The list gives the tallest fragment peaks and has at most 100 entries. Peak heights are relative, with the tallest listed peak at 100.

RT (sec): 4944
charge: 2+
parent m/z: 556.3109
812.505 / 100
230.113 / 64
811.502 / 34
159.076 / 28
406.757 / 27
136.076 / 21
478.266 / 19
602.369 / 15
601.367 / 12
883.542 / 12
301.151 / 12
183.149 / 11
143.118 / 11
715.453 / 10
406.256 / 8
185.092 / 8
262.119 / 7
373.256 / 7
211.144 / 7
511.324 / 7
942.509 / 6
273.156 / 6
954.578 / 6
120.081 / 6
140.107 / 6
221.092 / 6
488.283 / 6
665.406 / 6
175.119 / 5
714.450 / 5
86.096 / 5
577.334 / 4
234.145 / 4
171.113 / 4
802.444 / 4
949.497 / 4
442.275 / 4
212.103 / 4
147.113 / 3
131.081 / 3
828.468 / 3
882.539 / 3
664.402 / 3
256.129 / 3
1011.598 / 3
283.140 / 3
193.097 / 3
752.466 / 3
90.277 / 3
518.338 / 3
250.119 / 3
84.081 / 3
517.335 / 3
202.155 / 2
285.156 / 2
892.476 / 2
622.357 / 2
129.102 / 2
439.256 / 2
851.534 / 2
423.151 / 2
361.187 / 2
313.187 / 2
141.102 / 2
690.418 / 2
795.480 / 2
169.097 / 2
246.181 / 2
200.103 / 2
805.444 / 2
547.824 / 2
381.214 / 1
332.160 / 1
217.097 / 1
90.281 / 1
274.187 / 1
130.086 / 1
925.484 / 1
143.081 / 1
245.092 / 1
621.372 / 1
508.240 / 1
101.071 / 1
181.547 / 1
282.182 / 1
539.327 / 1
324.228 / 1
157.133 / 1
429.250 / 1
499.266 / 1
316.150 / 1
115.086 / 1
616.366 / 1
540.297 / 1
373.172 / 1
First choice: AVNYFSK[+56.0262]VK - low, 40%
Measured neutral mass: 1110.607 Da
Interpreted peaks:
- 147.113: y1
- 246.181: y2
- 517.335: y4
- 664.402: y5
- 171.113: b2
- 285.156: b3
- 129.102: y1-H2O
- 130.086: y1-NH3
- 143.118: a2
- 84.081: K-NH3 immonium
- 120.081: F immonium
- 136.076: Y immonium

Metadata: Species listed for the study: Escherichia coli and Homo sapiens. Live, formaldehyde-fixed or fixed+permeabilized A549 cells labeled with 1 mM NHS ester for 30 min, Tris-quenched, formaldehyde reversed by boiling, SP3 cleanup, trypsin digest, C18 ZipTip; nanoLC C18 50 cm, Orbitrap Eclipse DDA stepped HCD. Conditions of this sample: strain: A549; material: cells; treatment: 4% formaldehyde fixation; dose: 1 mM labeling reagent; time: 30 min labeling; medium: Ham's F-12K with 10% FBS. Protease used: trypsin. Run on Orbitrap Eclipse, fragmented with HCD.